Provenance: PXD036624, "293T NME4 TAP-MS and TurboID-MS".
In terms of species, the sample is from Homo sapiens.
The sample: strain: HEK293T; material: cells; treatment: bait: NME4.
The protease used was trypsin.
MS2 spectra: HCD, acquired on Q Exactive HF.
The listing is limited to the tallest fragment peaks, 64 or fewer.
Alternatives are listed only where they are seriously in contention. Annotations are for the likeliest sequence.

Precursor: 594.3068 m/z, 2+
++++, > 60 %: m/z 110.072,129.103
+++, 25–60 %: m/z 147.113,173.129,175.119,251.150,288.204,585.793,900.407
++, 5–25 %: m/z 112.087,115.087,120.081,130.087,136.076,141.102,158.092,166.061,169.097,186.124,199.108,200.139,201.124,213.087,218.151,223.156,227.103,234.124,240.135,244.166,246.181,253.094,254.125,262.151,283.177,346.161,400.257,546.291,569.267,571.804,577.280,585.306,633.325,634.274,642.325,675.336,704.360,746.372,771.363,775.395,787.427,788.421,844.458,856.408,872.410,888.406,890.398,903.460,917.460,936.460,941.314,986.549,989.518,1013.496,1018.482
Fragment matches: Imm-R-NH3 (112.09) | y1-NH3 (158.09) | y1 (175.12) | b2-NH3 (254.13) | y2 (288.20) | y4 (546.29) | precursor-H2O 2+ (585.31) | precursor-NH3 2+ (585.79) | b5 (642.33) | y5 (675.34) | b6 (771.36) | y6 (788.42) | a7 (872.41) | b7 (900.41) | y7 (917.46) | b8 (1013.50)
Leading candidate: NRELEEELR
Confidence: very high
Lower-ranked matches: n/a
Elemental formula: C48H82N16O19
Error: +4.1 ppm
Intensity explained: 32%
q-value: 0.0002
From protein: C-Jun-amino-terminal kinase-interacting protein 4 (SPAG9, O60271)
Residues: 466-474
Taxon: Homo sapiens
Neutral mass: 1186.599 Da